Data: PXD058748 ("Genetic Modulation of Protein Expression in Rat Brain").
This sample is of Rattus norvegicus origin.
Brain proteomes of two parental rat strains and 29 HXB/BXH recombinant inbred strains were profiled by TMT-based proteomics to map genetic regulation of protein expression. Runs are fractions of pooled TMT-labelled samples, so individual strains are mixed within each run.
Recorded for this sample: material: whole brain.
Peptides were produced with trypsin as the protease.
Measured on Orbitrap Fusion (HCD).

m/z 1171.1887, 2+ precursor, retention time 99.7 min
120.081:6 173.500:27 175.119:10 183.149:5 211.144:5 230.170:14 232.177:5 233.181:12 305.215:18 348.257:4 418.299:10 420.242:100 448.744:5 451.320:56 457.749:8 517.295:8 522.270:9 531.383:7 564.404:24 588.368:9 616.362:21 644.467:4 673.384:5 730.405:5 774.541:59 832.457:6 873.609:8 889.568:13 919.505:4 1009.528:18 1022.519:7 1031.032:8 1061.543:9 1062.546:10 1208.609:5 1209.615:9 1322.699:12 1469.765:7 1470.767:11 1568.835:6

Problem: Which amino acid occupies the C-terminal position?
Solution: Lysine (K)

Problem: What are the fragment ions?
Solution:
451.320: y1+ +K(+304.21)
564.404: y2+ +I
774.541: y4+ +PL
873.609: y5+ +V
420.242: b1+ +(+304.21)-D
517.295: b2+ +P
616.362: b3+ +V
673.384: b4+ +G
730.405: b5+ +G
1061.543: b8+ +TTE
1208.609: b9+ +F
588.368: a3+
183.149: int(PL-CO)
211.144: int(PL)
120.081: F immonium
305.215: intact tag
1062.546: b8+ 13C

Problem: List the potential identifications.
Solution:
#1 (+304.21)-DPVGGTTEFLFVPLIK(+304.21) (confidence 0.99)

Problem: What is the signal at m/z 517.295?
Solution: Peak at m/z 517.295, assigned b2+: the first 2 residues (DP), charge 1+.

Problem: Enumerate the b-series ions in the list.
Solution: b1, b2, b3, b4, b5, b8 and b9.

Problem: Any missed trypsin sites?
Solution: There are none.